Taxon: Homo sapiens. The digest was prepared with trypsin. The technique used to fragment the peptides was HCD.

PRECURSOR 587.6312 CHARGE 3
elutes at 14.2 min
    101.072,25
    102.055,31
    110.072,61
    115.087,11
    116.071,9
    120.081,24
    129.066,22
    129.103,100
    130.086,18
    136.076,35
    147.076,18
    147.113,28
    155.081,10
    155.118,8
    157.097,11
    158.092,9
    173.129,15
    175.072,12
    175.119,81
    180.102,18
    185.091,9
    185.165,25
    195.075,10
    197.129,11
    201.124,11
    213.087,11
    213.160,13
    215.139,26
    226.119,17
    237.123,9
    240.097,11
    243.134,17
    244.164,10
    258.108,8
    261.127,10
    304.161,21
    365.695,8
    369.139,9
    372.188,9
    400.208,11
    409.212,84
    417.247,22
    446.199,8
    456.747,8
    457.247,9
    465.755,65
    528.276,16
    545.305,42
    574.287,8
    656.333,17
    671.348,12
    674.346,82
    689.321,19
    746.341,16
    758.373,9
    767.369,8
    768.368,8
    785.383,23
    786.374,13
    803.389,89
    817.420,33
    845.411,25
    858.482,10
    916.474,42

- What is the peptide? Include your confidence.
  SSDRKDGVLEEQIER
Conf.: very strong, 99%

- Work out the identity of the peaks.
  175.119,y(1)
304.161,y(2)
417.247,y(3)
545.305,y(4)
674.346,y(5)
803.389,y(6)
916.474,y(7)
175.072,b(2)
446.199,b(4)
689.321,b(6)
746.341,b(7)
845.411,b(8)
158.092,y(1)-17
528.276,y(4)-17
656.333,y(5)-18
785.383,y(6)-18
147.076,a(2)
817.420,a(8)
101.072,imm Q
102.055,imm E

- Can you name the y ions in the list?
  y1, y2, y3, y4, y5, y6 and y7.

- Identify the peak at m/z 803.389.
  m/z 803.389: y(6), the last 6 residues (EEQIER), charge 1+.